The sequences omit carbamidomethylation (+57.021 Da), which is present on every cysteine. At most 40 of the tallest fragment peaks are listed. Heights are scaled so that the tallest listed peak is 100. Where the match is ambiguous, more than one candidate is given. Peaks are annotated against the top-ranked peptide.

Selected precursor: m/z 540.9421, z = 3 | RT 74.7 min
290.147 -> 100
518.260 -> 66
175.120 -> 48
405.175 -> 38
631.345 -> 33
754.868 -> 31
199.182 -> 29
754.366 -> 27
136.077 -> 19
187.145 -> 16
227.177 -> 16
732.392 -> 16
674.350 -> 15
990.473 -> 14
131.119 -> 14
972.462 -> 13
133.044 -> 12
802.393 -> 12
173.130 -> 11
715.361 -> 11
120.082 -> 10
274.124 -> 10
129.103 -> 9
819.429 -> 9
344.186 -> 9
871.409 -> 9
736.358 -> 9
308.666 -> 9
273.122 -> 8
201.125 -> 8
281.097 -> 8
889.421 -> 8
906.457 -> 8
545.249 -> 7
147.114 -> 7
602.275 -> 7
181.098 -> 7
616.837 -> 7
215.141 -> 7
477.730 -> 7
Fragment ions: 175.120: y1+, 290.147: y2+, 405.175: y3+, 518.260: y4+, 631.345: y5+, 732.392: y6+, 819.429: y7+, 906.457: y8+, 616.837: y11++, 674.350: y12++, 754.366: y13++, 274.124: b2+, 545.249: b4+, 715.361: b6+, 802.393: b7+, 889.421: b8+, 990.473: b9+, 273.122: y2-NH3+, 871.409: b8-H2O+, 972.462: b9-H2O+, 187.145: internal TL-CO, 199.182: internal LL-CO, 215.141: internal TL, 227.177: internal LL, 133.044: Imm-C(cam), 754.868: y13++ iso1
Sequences that fit: {"LCDRVASSTLLDDR": 0.99}
Formula: C65H113N21O25S | Theoretical neutral mass: 1619.7937 Da | Precursor error: +6.6 ppm | Backbone bonds with an ion: 12 of 13 | From protein: General vesicular transport factor p115 (USO1, O60763) | Location: 26-39 | Observed mass: 1619.804 Da | Residues the ladder does not order: V5-A6

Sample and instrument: Origin (species): Homo sapiens. Sample details: method: Q Exactive, LC-MS/MS. Peptides were generated by digestion with trypsin. Fragmentation was carried out by HCD.